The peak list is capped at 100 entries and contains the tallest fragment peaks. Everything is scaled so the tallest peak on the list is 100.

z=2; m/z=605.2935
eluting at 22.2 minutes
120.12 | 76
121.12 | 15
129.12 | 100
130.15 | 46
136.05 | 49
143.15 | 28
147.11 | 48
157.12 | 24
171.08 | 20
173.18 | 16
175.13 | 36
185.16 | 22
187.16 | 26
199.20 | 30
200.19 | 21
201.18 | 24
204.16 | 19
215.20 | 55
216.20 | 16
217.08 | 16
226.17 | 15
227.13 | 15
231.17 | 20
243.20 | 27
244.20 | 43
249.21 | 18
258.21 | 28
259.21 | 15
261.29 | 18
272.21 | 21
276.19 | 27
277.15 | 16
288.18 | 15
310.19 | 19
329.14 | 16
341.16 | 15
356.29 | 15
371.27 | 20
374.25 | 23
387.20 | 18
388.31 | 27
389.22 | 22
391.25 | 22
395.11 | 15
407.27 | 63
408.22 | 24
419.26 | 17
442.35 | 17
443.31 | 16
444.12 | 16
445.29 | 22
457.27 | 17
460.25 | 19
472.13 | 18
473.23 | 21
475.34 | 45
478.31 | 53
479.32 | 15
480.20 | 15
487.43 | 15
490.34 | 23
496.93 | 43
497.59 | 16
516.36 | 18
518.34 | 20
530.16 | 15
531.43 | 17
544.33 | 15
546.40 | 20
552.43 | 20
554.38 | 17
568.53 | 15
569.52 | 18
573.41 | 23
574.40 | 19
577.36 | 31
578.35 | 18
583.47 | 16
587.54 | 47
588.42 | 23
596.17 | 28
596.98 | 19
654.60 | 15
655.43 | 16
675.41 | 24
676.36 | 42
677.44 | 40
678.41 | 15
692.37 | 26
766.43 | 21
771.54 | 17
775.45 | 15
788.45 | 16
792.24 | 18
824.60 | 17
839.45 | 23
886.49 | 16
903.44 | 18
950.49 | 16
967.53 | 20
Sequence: LEQM[Oxidation]DVAPYK
Confidence: 0.99
Modified residues: oxidation on M4; Elemental formula: C53H84N12O18S; Monoisotopic mass: 1208.5747 Da; Error: -1.9 ppm; Explained intensity: 27%; Protein: Neural cell adhesion molecule 1-like (A0A913XXA0)
Peaks accounted for: y1-18 = 129.12 | Imm-Y = 136.05 | y1 = 147.11 | a2 = 215.20 | b2 = 243.20 | y2 = 310.19 | b3 = 371.27 | y3 = 407.27 | y3 isotope = 408.22 | y4-18 = 460.25 | y4 = 478.31 | y4 isotope = 479.32 | b4 = 518.34 | y5 = 577.36 | y6-17 = 675.41 | y6 = 692.37 | y7 = 839.45 | y8-17 = 950.49 | y8 = 967.53

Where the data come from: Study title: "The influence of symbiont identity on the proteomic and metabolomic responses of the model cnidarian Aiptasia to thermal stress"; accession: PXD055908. The origin of the sample is Exaiptasia diaphana. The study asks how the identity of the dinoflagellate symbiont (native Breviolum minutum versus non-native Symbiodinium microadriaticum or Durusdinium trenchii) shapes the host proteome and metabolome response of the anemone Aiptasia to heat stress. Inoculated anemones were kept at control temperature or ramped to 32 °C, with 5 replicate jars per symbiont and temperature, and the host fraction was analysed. Conditions of this sample: material: host tissue fraction (symbionts removed). enzyme=trypsin. Instrument: Orbitrap Fusion Lumos (fragmentation by HCD). The fragment scans are low resolution (about ±0.5 m/z).